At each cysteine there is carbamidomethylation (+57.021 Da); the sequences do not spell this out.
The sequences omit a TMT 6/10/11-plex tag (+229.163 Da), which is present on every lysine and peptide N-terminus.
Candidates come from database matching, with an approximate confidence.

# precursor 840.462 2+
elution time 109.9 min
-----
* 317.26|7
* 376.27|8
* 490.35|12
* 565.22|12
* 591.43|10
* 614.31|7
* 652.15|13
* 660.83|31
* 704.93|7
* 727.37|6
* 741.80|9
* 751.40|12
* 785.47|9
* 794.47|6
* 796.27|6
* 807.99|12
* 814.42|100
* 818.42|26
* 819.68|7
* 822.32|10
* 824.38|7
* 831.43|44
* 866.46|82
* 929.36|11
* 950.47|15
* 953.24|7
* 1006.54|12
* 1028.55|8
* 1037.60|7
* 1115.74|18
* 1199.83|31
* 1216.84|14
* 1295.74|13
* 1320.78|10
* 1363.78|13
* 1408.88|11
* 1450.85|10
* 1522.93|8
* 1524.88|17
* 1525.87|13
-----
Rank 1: SFTSVDSLTQLPR [99%]
Modified residues: only the fixed ones
Formula: C71[13C]4H123N18[15N]O24
Share of listed intensity explained: 56%
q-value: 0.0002
Protein match: N-glycosylase/DNA lyase (PAPYR_4257, A0ABQ8UPA4)
Taxon: Paratrimastix pyriformis
Order taken from the database: T9-Q10, P12-R13
Ion assignments:
  614.31 y5+
  727.37 y6+
  814.42 y7+
  929.36 y8+
  1028.55 y9+
  1115.74 y10+
  1216.84 y11+
  1363.78 y12+
  317.26 b1+
  565.22 b3+
  652.15 b4+
  751.40 b5+
  866.46 b6+
  1295.74 b10+
  1408.88 b11+
  831.43 prec-H2O++

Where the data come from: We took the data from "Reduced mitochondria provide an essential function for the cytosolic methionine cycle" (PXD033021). Organism(s): Paratrimastix pyriformis. Sample details: material: cells; tmt channels: differential centrifugation subcellular fractions (LOPIT). Protease used: trypsin. MS/MS on Orbitrap Fusion, fragmentation by CID. The fragment scans are low resolution (about ±0.5 m/z).